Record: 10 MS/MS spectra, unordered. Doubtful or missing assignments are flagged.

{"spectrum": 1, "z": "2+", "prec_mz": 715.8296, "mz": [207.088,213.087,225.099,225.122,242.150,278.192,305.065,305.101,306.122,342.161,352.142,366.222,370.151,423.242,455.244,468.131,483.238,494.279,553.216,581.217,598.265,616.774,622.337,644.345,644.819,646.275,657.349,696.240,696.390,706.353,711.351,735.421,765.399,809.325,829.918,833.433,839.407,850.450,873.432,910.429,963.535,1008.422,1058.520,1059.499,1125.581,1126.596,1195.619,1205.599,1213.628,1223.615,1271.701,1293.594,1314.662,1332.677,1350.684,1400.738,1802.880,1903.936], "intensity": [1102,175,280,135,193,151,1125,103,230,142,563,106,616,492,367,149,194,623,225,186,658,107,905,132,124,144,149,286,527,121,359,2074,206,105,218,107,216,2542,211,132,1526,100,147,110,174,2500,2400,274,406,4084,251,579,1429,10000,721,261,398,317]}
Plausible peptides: {"HS[Phospho]YIDLQAGGGAR[Label:13C(6)]": "99%"}
Assignments:
* 366.22 = y4
* 423.24 = y5
* 494.28 = y6
* 622.34 = y7
* 735.42 = y8
* 850.45 = y9
* 963.54 = y10
* 1126.60 = y11
* 1293.59 = y12
* 305.07 = b2
* 468.13 = b3
* 581.22 = b4
* 696.24 = b5
* 809.33 = b6
* 1008.42 = b8
* 1195.62 = y12-H3PO4
* 207.09 = b2-H3PO4
* 370.15 = b3-H3PO4
* 483.24 = b4-H3PO4
* 598.27 = b5-H3PO4
* 711.35 = b6-H3PO4
* 839.41 = b7-H3PO4
* 553.22 = a4
* 242.15 = int(LQ)

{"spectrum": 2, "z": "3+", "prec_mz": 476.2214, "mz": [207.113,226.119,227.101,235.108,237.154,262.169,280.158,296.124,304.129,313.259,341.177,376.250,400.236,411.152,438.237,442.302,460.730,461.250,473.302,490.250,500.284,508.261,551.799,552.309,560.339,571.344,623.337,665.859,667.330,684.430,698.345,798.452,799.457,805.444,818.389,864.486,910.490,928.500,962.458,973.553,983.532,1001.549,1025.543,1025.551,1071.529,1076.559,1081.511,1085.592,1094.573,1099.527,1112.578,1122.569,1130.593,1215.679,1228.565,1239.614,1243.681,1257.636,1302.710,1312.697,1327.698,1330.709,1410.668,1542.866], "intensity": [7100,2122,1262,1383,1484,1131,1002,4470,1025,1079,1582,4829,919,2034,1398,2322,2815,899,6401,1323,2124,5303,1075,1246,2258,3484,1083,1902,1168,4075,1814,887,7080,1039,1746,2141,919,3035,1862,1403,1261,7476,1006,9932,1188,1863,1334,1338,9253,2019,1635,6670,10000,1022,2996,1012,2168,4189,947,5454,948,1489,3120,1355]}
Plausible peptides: {"AYS[Phospho]PEDLEER[Label:13C(6)]K[Label:2H(4)]": "98%"}
Assignments:
* 313.26 = y2
* 442.30 = y3
* 571.34 = y4
* 684.43 = y5
* 799.46 = y6
* 400.24 = y6++
* 928.50 = y7
* 1025.55 = y8
* 235.11 = b2
* 910.49 = y7-H2O
* 1094.57 = y9-H3PO4
* 1257.64 = y10-H3PO4
* 304.13 = b3-H3PO4
* 207.11 = a2

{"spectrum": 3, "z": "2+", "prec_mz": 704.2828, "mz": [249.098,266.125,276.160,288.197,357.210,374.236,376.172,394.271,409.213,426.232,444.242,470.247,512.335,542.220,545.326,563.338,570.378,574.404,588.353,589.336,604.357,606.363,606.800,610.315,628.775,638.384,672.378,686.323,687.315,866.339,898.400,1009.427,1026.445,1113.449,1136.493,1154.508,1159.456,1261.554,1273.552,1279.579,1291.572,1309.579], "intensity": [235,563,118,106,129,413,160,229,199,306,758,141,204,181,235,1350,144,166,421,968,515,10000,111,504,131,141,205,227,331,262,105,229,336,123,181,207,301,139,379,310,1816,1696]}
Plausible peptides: {"HQQGQGDDSS[Phospho]HK[Label:2H(4)]": "60%", "HQQGQGDDS[Phospho]SHK[Label:2H(4)]": "30%"}
Assignments (best match):
* 288.20 = y2
* 266.13 = b2
* 866.34 = b8
* 249.10 = b2-NH3
* 1159.46 = b11-H3PO4

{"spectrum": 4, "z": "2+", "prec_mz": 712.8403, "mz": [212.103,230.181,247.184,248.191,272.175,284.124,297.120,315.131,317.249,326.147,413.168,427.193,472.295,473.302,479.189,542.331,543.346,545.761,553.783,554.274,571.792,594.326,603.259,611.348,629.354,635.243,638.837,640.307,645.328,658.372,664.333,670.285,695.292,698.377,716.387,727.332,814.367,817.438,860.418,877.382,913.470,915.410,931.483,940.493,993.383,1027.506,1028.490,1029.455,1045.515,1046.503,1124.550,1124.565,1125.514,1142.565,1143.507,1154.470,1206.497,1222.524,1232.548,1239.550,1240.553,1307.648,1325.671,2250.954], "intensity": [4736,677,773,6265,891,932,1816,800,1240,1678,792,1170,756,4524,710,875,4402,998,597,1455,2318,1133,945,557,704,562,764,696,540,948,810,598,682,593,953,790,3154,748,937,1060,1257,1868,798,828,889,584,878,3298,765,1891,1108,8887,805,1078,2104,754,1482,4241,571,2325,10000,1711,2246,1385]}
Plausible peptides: {"ALPNNTSSS[Phospho]PQPK[Label:2H(4)]": "95%"}
Assignments:
* 248.19 = y2
* 473.30 = y4
* 640.31 = y5
* 727.33 = y6
* 814.37 = y7
* 915.41 = y8
* 1029.46 = y9
* 1143.51 = y10
* 1240.55 = y11
* 230.18 = y2-H2O
* 629.35 = y6-H3PO4
* 716.39 = y7-H3PO4
* 817.44 = y8-H3PO4
* 931.48 = y9-H3PO4
* 1045.52 = y10-H3PO4
* 1142.57 = y11-H3PO4
* 571.79 = y11-H3PO4++
* 212.10 = int(PN)
* 326.15 = int(PNN)
* 427.19 = int(PNNT)

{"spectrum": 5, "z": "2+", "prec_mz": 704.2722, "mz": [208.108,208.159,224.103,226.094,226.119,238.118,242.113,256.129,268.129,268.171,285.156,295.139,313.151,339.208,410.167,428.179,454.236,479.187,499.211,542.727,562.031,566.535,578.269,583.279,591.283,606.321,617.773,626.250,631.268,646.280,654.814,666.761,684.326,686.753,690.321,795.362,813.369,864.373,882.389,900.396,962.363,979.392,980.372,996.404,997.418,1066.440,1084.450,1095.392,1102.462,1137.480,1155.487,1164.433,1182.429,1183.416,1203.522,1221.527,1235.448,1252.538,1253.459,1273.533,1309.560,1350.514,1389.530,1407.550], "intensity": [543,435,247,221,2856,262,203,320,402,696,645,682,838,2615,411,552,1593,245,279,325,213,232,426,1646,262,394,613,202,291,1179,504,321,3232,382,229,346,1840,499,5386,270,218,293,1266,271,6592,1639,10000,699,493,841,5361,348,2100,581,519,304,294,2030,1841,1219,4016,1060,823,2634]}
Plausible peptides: {"GPASDS[Phospho]ETEDASR[Label:13C(6)]": "99%"}
Assignments:
* 268.17 = y2
* 339.21 = y3
* 454.24 = y4
* 583.28 = y5
* 684.33 = y6
* 813.37 = y7
* 980.37 = y8
* 1095.39 = y9
* 1182.43 = y10
* 1253.46 = y11
* 1350.51 = y12
* 226.12 = b3
* 313.15 = b4
* 428.18 = b5
* 795.36 = y7-H2O
* 882.39 = y8-H3PO4
* 962.36 = y8-H2O
* 997.42 = y9-H3PO4
* 499.21 = y9-H3PO4++
* 1084.45 = y10-H3PO4
* 542.73 = y10-H3PO4++
* 1155.49 = y11-H3PO4
* 1235.45 = y11-H2O
* 1252.54 = y12-H3PO4
* 666.76 = y12-H2O++
* 208.11 = b3-H2O
* 295.14 = b4-H2O
* 410.17 = b5-H2O
* 285.16 = a4
* 1407.55 = precursor
* 238.12 = int(PAS-H2O)
* 256.13 = int(PAS)
* 1183.42 = y10 M+1

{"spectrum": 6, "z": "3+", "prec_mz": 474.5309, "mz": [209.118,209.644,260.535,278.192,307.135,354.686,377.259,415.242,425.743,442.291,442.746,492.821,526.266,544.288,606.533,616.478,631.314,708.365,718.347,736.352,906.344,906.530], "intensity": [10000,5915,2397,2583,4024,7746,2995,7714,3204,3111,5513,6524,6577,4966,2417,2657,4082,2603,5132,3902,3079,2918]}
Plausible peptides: {"HSST[Phospho]PNSSEFSR[Label:13C(6)]": "45%", "HS[Phospho]STPNSSEFSR[Label:13C(6)]": "25%", "HSS[Phospho]TPNSSEFSR[Label:13C(6)]": "20%"}
Assignments (best match):
* 415.24 = y3
* 544.29 = y4
* 631.31 = y5
* 718.35 = y6
* 526.27 = y4-H2O

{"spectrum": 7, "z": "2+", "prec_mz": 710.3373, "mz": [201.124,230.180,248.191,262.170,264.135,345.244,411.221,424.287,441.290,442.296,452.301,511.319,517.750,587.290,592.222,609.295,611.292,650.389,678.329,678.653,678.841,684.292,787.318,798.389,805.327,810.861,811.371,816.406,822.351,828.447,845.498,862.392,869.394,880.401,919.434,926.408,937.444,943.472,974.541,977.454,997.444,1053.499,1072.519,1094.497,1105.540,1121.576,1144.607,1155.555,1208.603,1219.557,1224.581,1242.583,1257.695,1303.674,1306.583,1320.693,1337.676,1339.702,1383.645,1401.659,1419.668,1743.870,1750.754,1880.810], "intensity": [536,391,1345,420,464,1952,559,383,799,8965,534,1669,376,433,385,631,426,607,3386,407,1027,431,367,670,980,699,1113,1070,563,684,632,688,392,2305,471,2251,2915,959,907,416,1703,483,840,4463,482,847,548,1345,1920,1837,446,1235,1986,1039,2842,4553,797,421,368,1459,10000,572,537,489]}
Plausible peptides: {"LSM[Oxidation]EDSK[Label:2H(4)]S[Phospho]PPPK[Label:2H(4)]": "99%"}
Assignments:
* 248.19 = y2
* 345.24 = y3
* 442.30 = y4
* 609.30 = y5
* 828.45 = y7
* 943.47 = y8
* 1072.52 = y9
* 1219.56 = y10
* 1306.58 = y11
* 201.12 = b2
* 592.22 = b5
* 230.18 = y2-H2O
* 424.29 = y4-H2O
* 511.32 = y5-H3PO4
* 845.50 = y8-H3PO4
* 974.54 = y9-H3PO4
* 1121.58 = y10-H3PO4
* 1155.56 = y10-CH4SO
* 1208.60 = y11-H3PO4
* 1242.58 = y11-CH4SO
* 880.40 = b8-H3PO4
* 977.45 = b9-H3PO4
* 678.33 = precursor-CH4SO++
* 1419.67 = precursor
* 678.84 = precursor-CH4SO++ M+1

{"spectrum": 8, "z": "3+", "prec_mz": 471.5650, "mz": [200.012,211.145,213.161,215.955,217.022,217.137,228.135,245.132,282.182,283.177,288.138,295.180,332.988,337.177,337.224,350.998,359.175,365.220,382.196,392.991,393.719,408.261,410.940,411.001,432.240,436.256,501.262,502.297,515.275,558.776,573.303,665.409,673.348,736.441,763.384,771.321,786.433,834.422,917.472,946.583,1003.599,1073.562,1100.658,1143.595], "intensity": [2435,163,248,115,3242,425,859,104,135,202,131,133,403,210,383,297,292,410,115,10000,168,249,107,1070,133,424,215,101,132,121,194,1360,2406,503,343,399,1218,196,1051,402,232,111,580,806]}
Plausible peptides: {"AVAGVMITAS[Phospho]HNR[Label:13C(6)]": "75%", "AVAGVMIT[Phospho]ASHNR[Label:13C(6)]": "20%"}
Assignments (best match):
* 295.18 = y2
* 432.24 = y3
* 771.32 = y6
* 501.26 = y4-H3PO4
* 673.35 = y6-H3PO4
* 337.18 = y6-H3PO4++
* 786.43 = y7-H3PO4
* 393.72 = y7-H3PO4++
* 917.47 = y8-H3PO4
* 1073.56 = y10-H3PO4

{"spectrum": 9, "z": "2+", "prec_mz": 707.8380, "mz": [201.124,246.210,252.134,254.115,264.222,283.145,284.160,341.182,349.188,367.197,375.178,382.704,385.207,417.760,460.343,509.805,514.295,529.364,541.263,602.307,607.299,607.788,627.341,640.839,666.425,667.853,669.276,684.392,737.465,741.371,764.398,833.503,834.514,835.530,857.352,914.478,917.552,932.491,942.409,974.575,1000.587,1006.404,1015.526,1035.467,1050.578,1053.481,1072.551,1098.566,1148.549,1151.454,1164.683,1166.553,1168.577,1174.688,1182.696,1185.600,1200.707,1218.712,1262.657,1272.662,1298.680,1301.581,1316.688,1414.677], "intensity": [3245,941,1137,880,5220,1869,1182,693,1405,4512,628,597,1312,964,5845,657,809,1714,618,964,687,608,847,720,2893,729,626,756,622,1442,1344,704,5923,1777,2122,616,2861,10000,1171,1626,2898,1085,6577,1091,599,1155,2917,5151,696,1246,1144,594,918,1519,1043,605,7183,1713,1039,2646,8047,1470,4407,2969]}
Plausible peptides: {"LSTT[Phospho]PAHS[Phospho]PVLK[Label:2H(4)]": "95%"}
Assignments:
* 264.22 = y2
* 460.34 = y4
* 627.34 = y5
* 764.40 = y6
* 382.70 = y6++
* 932.49 = y8
* 1301.58 = y11
* 201.12 = b2
* 1151.45 = b10
* 246.21 = y2-H2O
* 529.36 = y5-H3PO4
* 666.43 = y6-H3PO4
* 737.47 = y7-H3PO4
* 834.51 = y8-H3PO4
* 914.48 = y8-H2O
* 417.76 = y8-H3PO4++
* 1015.53 = y9-H3PO4
* 602.31 = y11-H3PO4++
* 284.16 = b3-H2O
* 385.21 = b4-H3PO4
* 857.35 = b8-H3PO4
* 1053.48 = b10-H3PO4
* 1166.55 = b11-H3PO4
* 1414.68 = precursor
* 669.28 = int(PAHS[Phospho]PV)
* 835.53 = y8-H3PO4 M+1

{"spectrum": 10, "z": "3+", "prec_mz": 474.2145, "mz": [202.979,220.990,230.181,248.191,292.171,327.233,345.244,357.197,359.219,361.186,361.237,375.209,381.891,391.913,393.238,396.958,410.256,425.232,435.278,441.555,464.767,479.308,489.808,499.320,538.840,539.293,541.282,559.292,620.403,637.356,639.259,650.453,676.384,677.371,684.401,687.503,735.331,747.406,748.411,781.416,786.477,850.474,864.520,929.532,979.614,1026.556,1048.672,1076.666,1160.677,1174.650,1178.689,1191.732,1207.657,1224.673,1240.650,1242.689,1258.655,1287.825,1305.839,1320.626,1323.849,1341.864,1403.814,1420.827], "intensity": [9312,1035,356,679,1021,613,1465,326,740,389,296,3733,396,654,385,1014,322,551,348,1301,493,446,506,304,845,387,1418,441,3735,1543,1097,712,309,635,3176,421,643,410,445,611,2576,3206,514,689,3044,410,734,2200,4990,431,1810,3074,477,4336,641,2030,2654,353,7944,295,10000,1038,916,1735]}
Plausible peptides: {"R[Label:13C(6)]ET[Phospho]PS[Phospho]PR[Label:13C(6)]PM[Oxidation]R[Label:13C(6)]": "85%", "anything else": "15%"}
Assignments:
* 425.23 = y3
* 684.40 = y5
* 292.17 = b2
* 620.40 = y5-CH4SO
* 850.47 = y7-H3PO4
* 375.21 = b3-H3PO4
* 639.26 = b5-H3PO4
* 441.56 = precursor-H3PO4+++

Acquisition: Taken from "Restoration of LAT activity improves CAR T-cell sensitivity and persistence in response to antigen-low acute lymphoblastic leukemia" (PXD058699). The material is from Homo sapiens. Digest: trypsin. Spectra from Q Exactive HF-X. Fragment peaks have been charge-reduced to 1+ wherever their charge could be determined.